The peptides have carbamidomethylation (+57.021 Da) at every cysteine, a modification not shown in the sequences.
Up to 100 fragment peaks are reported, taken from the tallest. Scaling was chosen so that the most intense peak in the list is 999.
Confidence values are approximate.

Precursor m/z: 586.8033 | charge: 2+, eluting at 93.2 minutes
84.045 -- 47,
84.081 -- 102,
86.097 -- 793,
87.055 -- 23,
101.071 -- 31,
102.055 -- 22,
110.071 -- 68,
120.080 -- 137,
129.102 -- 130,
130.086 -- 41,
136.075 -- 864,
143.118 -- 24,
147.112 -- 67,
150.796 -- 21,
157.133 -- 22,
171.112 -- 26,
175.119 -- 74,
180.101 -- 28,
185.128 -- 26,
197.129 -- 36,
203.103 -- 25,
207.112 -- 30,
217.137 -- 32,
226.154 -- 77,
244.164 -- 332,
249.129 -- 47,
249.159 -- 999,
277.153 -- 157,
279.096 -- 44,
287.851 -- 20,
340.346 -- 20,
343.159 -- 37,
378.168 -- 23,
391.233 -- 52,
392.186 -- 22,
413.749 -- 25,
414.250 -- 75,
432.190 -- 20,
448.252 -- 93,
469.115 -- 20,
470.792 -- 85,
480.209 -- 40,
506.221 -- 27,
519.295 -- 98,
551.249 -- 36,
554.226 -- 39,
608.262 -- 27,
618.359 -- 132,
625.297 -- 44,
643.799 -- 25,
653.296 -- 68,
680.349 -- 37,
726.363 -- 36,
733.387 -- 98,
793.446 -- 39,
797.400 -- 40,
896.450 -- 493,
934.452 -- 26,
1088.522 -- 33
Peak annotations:
ion	m/z
imm(K-NH3)	84.081
imm(L/I)	86.097
imm(F)	120.080
y1-H2O	129.102
y1-NH3	130.086
imm(Y)	136.075
int VA-CO	143.118
y1	147.112
int VA	171.112
y2-H2O	226.154
y2	244.164
a2	249.159
b2	277.153
int YD	279.096
int DVAG	343.159
int YDV	378.168
y3	391.233
y4	448.252
y5	519.295
y6	618.359
y7	733.387
y8	896.450
Top candidate: YIYDVAGFPK (prob. 0.99)
Calculated monoisotopic mass: 1171.5914 Da; Error: +0.6 ppm; Intensity explained: 78%; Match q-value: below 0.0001; Organism: Bacillus atrophaeus; Residues whose order the peaks leave open: Y1-I2

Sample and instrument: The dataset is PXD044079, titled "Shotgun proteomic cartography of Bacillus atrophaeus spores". Sample origin: Bacillus atrophaeus ATCC 9372. Cleaved with trypsin. Run on Q Exactive HF.